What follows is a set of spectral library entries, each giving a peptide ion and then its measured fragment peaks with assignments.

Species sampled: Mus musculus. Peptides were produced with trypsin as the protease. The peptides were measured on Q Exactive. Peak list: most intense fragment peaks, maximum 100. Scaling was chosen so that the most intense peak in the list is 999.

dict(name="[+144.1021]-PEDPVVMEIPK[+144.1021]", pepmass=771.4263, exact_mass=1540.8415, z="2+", MZ=[104.053, 110.071, 120.081, 133.043, 136.076, 145.108, 145.113, 158.092, 163.118, 169.134, 175.119, 183.149, 197.128, 203.121, 228.182, 230.199, 231.116, 242.163, 245.173, 246.156, 246.193, 258.193, 261.090, 273.168, 274.151, 288.202, 291.215, 296.196, 301.200, 312.155, 342.129, 343.210, 360.158, 368.192, 370.258, 371.205, 371.277, 372.237, 386.267, 388.268, 390.727, 392.263, 402.247, 404.209, 404.298, 405.257, 414.248, 421.221, 427.238, 439.183, 457.211, 459.230, 468.222, 484.227, 484.362, 485.232, 485.320, 486.232, 489.315, 501.352, 505.348, 510.254, 528.285, 536.247, 538.249, 556.279, 557.342, 558.297, 583.285, 593.268, 597.445, 601.331, 637.322, 654.361, 665.377, 669.364, 671.307, 678.357, 681.354, 682.353, 706.353, 753.430, 754.530, 757.400, 761.429, 768.361, 781.421, 837.428, 861.382, 862.385, 897.400, 912.462, 1007.531, 1013.513, 1041.504, 1056.622, 1096.609, 1195.675, 1332.753, 1333.734], rel=[21, 190, 45, 22, 67, 176, 59, 28, 27, 62, 164, 18, 107, 26, 58, 24, 36, 18, 27, 104, 18, 54, 45, 98, 65, 21, 367, 125, 39, 28, 103, 99, 46, 18, 30, 134, 87, 16, 41, 999, 30, 72, 19, 46, 22, 17, 70, 22, 45, 23, 17, 20, 30, 37, 103, 45, 20, 946, 20, 53, 21, 25, 29, 64, 39, 99, 22, 20, 88, 49, 21, 18, 31, 48, 47, 17, 16, 17, 20, 185, 18, 33, 38, 26, 18, 20, 165, 31, 23, 31, 23, 84, 36, 20, 124, 20, 21, 17, 25, 17], label=["immonium M", "", "", "", "", "whole tag", "", "", "", "internal PV-CO", "", "", "internal PV", "internal VM-CO", "", "", "internal VM", "b1", "", "", "", "", "internal ME", "", "", "", "y1", "internal PVV", "", "internal DPV", "internal EDP", "a2", "internal VME", "", "y2-H2O", "b2", "", "", "", "y2", "", "", "", "", "", "", "", "", "internal PVVM", "", "", "internal VVME", "b3-H2O", "", "", "", "", "b3", "", "y3", "", "", "", "", "", "internal PVVME", "", "", "b4", "", "", "", "", "a5", "", "internal PVVMEI", "", "", "", "b5", "", "a6", "", "", "y5", "", "b6", "", "", "", "", "b7", "", "a8", "b8", "y8", "", "", "", ""])
Conf.: 99%

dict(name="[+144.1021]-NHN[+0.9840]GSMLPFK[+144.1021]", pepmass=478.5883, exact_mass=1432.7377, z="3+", MZ=[102.055, 104.053, 110.071, 120.081, 130.065, 136.076, 145.108, 145.114, 158.092, 159.091, 163.118, 175.119, 195.077, 202.130, 214.635, 215.139, 216.183, 217.134, 228.182, 230.199, 238.082, 244.177, 246.194, 252.151, 258.193, 259.151, 268.172, 277.118, 291.215, 292.179, 301.199, 308.173, 308.206, 314.152, 315.215, 319.144, 326.170, 328.149, 337.200, 346.228, 348.236, 362.251, 363.255, 365.194, 377.194, 378.247, 396.211, 399.254, 402.246, 404.299, 406.241, 407.244, 415.277, 417.258, 418.204, 420.258, 421.220, 422.256, 435.268, 438.283, 443.273, 445.217, 446.262, 450.281, 450.763, 460.216, 460.271, 461.283, 461.321, 490.271, 501.242, 503.294, 511.237, 514.349, 519.251, 535.337, 542.342, 546.264, 552.255, 553.259, 566.310, 587.315, 613.380, 616.271, 634.278, 634.331, 637.281, 655.294, 659.347, 664.384, 714.427, 736.346, 742.422, 747.420, 765.334, 768.315, 786.332, 795.417, 811.451, 861.407], rel=[37, 37, 117, 169, 20, 68, 248, 25, 38, 74, 31, 151, 35, 21, 25, 84, 19, 23, 60, 23, 22, 52, 26, 24, 24, 29, 47, 19, 999, 29, 44, 29, 34, 30, 33, 88, 59, 91, 28, 20, 144, 29, 48, 65, 47, 108, 37, 30, 69, 54, 33, 60, 29, 19, 32, 27, 25, 31, 49, 163, 232, 20, 83, 29, 39, 51, 47, 51, 60, 20, 30, 35, 35, 29, 25, 215, 185, 27, 21, 22, 36, 52, 140, 30, 24, 52, 98, 29, 37, 41, 25, 31, 115, 64, 20, 22, 21, 27, 120, 53], label=["", "immonium M", "immonium H", "immonium F", "", "", "whole tag", "", "", "", "", "", "", "", "", "", "", "", "", "", "", "", "", "", "", "b1", "y3++", "", "y1", "", "", "", "", "", "", "b5-H2O++", "", "b5++", "", "", "", "", "", "", "", "", "b2", "", "", "", "", "", "", "", "", "", "", "", "", "y2", "", "", "", "", "", "", "", "", "", "", "", "", "b3", "", "", "y3", "", "", "", "", "", "", "", "", "", "", "b5-H2O", "b5", "", "", "", "", "", "", "", "b6-H2O", "b6", "", "", ""])
Conf.: 98%

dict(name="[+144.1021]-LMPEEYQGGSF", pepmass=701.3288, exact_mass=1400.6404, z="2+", MZ=[101.071, 102.055, 110.071, 120.081, 136.076, 145.061, 145.108, 145.114, 156.077, 166.086, 168.077, 169.061, 174.087, 175.119, 181.097, 183.149, 186.087, 189.102, 199.108, 202.082, 207.113, 211.144, 226.082, 227.103, 229.118, 230.198, 235.108, 243.108, 246.125, 246.157, 247.108, 253.118, 258.193, 259.092, 274.152, 275.103, 285.120, 291.215, 292.129, 295.104, 303.145, 310.139, 312.130, 313.114, 326.171, 338.135, 349.150, 356.145, 358.143, 358.221, 361.238, 371.204, 388.232, 389.234, 403.160, 404.299, 411.260, 414.177, 437.203, 439.255, 459.195, 460.181, 461.321, 473.203, 477.210, 484.289, 487.185, 491.213, 501.197, 515.295, 519.208, 521.286, 536.236, 538.324, 546.762, 572.354, 587.334, 590.363, 599.316, 615.330, 647.267, 650.250, 689.432, 712.399, 716.376, 719.444, 726.361, 743.369, 744.373, 802.515, 879.440, 889.425, 907.436, 917.543, 924.462, 1035.493, 1092.519, 1127.679, 1238.710, 1256.722], rel=[92, 53, 30, 360, 741, 63, 246, 64, 32, 592, 27, 48, 36, 64, 94, 105, 71, 45, 56, 108, 119, 39, 28, 179, 39, 71, 314, 31, 33, 262, 63, 347, 282, 35, 322, 70, 41, 394, 290, 37, 36, 32, 35, 60, 222, 37, 155, 299, 66, 29, 55, 56, 31, 676, 36, 112, 69, 54, 49, 102, 33, 32, 352, 35, 70, 58, 89, 51, 31, 40, 128, 43, 43, 40, 38, 79, 65, 195, 227, 431, 46, 28, 188, 63, 125, 30, 67, 42, 999, 151, 95, 28, 179, 133, 45, 52, 31, 205, 32, 54], label=["immonium Q", "immonium E", "", "immonium F", "immonium Y", "internal GS", "whole tag", "", "", "y1", "", "", "", "", "", "", "internal QG", "", "internal PE-CO", "internal GGS", "", "", "", "internal PE", "", "a1", "y2-H2O", "internal QGG", "", "", "", "y2", "b1", "internal EE", "", "", "", "", "y3-H2O", "", "", "y3", "", "", "", "internal PEE-H2O", "y4-H2O", "internal PEE", "internal MPE", "", "a2", "", "", "b2", "", "", "", "", "", "", "", "", "", "", "y5-H2O", "", "internal MPEE", "", "", "", "internal PEEY", "", "", "", "", "", "a4", "", "", "b4", "internal PEEYQ", "", "", "", "a5", "", "b5-H2O", "", "b5", "", "a6", "b6-H2O", "b6", "", "", "b7", "b8", "", "", ""])
Conf.: 99%

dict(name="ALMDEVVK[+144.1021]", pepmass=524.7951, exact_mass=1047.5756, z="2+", MZ=[102.055, 104.053, 110.071, 120.081, 130.065, 132.081, 136.076, 143.082, 145.108, 145.114, 153.066, 157.134, 158.092, 159.092, 166.053, 169.134, 170.060, 171.076, 173.129, 174.059, 175.119, 185.128, 187.144, 197.128, 201.069, 201.123, 202.086, 217.082, 217.137, 219.080, 225.123, 228.182, 229.118, 245.077, 246.194, 247.075, 271.148, 277.130, 285.087, 289.209, 291.215, 294.145, 301.198, 308.172, 316.114, 322.187, 331.210, 344.145, 360.158, 376.117, 377.180, 389.282, 390.283, 395.192, 402.245, 406.242, 414.284, 415.181, 416.262, 420.258, 423.199, 431.195, 438.223, 447.154, 447.190, 452.226, 475.186, 477.296, 489.352, 496.250, 496.792, 506.236, 516.292, 521.306, 565.313, 569.317, 579.327, 580.272, 588.323, 592.321, 600.384, 610.786, 618.395, 634.391, 635.392, 635.839, 651.309, 678.393, 693.340, 708.367, 714.838, 715.411, 732.420, 733.422, 750.379, 792.437, 846.457, 847.432, 864.463, 903.508], rel=[21, 143, 82, 32, 61, 39, 93, 28, 135, 29, 47, 602, 36, 196, 23, 117, 111, 32, 27, 19, 143, 290, 31, 70, 27, 30, 20, 27, 41, 49, 23, 48, 21, 117, 22, 173, 35, 24, 56, 25, 999, 19, 25, 27, 42, 32, 41, 75, 27, 185, 64, 30, 709, 44, 30, 38, 23, 21, 25, 56, 93, 33, 19, 19, 26, 29, 52, 77, 334, 21, 89, 45, 21, 186, 51, 19, 30, 19, 21, 41, 97, 22, 302, 27, 38, 49, 134, 20, 35, 19, 39, 30, 24, 502, 60, 20, 19, 49, 290, 51], label=["immonium E", "immonium M", "", "", "", "", "", "", "whole tag", "", "", "a2", "", "", "", "", "", "", "", "", "", "b2", "", "", "", "internal EV-CO", "", "internal DE-CO", "", "internal MD-CO", "", "", "internal EV", "internal DE", "", "internal MD", "", "", "", "", "y1", "", "", "", "", "", "", "internal DEV", "internal LMD", "internal MDE", "", "", "y2", "", "", "", "", "", "", "", "", "b4", "", "", "", "", "internal MDEV", "", "y3", "", "", "", "", "", "", "", "", "", "", "", "y4-H2O", "", "y4", "", "", "", "", "", "", "", "", "y5-H2O", "", "y5", "", "", "y6-H2O", "y6-NH3", "y6", ""])
Conf.: 99%

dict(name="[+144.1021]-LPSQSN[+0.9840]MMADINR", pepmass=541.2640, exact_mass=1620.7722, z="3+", MZ=[101.071, 102.055, 104.053, 110.071, 120.081, 136.076, 143.118, 145.108, 158.093, 159.092, 175.119, 187.071, 201.087, 201.123, 213.087, 226.082, 228.182, 230.198, 231.098, 241.082, 244.178, 246.156, 255.109, 258.193, 259.092, 272.135, 276.667, 286.151, 286.653, 288.203, 289.162, 289.211, 291.215, 304.162, 318.111, 319.673, 320.176, 322.171, 348.236, 358.221, 359.204, 402.246, 402.296, 404.189, 404.299, 415.193, 424.268, 441.296, 442.279, 444.292, 449.285, 459.305, 461.267, 472.289, 487.226, 489.262, 515.210, 517.273, 517.383, 529.268, 546.285, 551.225, 552.324, 565.275, 570.339, 572.299, 574.405, 583.284, 585.373, 588.310, 590.309, 600.311, 609.283, 611.294, 643.336, 656.374, 661.347, 664.309, 685.438, 703.448, 714.416, 719.351, 739.319, 743.405, 754.387, 762.395, 770.393, 772.396, 789.403, 790.390, 814.482, 832.489, 850.392, 856.488, 901.430, 903.437, 919.429, 936.492, 937.487, 1105.492], rel=[49, 315, 228, 193, 200, 197, 59, 252, 82, 53, 490, 46, 66, 45, 45, 55, 43, 59, 55, 191, 79, 41, 54, 140, 117, 140, 57, 129, 138, 48, 280, 50, 999, 72, 47, 39, 57, 46, 52, 186, 260, 446, 54, 61, 935, 70, 114, 50, 102, 41, 45, 58, 144, 316, 97, 249, 184, 294, 177, 41, 132, 96, 40, 54, 85, 363, 474, 53, 143, 640, 210, 94, 71, 61, 213, 41, 305, 45, 75, 138, 75, 376, 42, 122, 42, 47, 46, 554, 54, 388, 40, 49, 115, 40, 43, 112, 186, 132, 137, 86], label=["immonium Q", "", "immonium M", "", "", "", "", "whole tag", "y1-NH3", "", "y1", "", "", "", "", "", "", "a1", "", "", "", "", "", "b1", "", "y2-NH3", "", "", "", "", "y2", "", "", "", "internal MAD", "", "", "", "", "", "", "y3", "", "", "", "", "b3-H2O", "", "b3", "", "", "", "", "", "", "", "internal PSQSN[+0.9840]", "y4", "", "", "", "", "b4-H2O", "", "b4", "", "", "", "", "y5", "", "", "", "", "", "", "", "", "", "", "", "y6", "", "", "b6-H2O", "", "", "b6", "", "", "", "", "y7", "", "", "b7", "", "", "", ""])
Conf.: 98%